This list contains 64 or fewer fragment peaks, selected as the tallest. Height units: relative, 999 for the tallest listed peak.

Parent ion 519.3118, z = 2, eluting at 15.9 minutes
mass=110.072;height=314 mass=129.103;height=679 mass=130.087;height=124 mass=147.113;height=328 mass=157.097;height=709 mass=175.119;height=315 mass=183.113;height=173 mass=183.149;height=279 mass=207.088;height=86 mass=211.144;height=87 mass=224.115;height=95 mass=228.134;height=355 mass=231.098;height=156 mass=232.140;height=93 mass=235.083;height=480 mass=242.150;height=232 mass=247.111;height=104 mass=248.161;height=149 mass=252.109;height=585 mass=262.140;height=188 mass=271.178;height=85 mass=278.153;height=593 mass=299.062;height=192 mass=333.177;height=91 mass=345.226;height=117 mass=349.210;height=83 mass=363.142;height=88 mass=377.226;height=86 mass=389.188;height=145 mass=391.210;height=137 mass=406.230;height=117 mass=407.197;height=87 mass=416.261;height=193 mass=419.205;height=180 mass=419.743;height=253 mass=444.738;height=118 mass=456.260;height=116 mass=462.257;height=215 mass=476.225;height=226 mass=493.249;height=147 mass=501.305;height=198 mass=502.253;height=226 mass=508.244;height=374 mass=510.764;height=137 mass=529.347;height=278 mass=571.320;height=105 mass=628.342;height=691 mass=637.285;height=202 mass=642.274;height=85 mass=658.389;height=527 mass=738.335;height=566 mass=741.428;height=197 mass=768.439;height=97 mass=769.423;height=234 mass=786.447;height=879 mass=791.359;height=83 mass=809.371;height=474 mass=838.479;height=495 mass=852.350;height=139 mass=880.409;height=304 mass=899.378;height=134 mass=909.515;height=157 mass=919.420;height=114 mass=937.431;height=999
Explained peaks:
* 175.119 = y1 +R
* 345.226 = y3 +AV
* 571.320 = y5 +PE
* 628.342 = y6 +G
* 741.428 = y7 +I
* 838.479 = y8 +P
* 419.743 = y8^2
* 909.515 = y9 +A
* 456.260 = y4-18
* 183.113 = b2-17
Best candidate: KAPIGPEAVR
Posterior probability: 99%
Chemical formula: C46H80N14O13; Calculated monoisotopic mass: 1036.6029 Da; Cleavages seen: 7 of 9; Source protein: Uncharacterized protein (Moth_0522, Q2RL37); Protein positions: 38-47; Order not fixed by the main ion series: P6-E7, A8-V9
Probable co-eluting peptide: VGAATETEMK (2+), giving y1 147.113, b2 157.097, b3 228.134, y2 278.153, y3 407.197, y4 508.244, y5 637.285, y6 738.335, y7 809.371, y8 880.409, y9 937.431

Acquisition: Sample organism: Moorella thermoacetica ATCC 39073. Sample details: strain: ATCC 39073. Digestion was done with trypsin. Fragmentation by HCD; spectra measured on Orbitrap Fusion Lumos.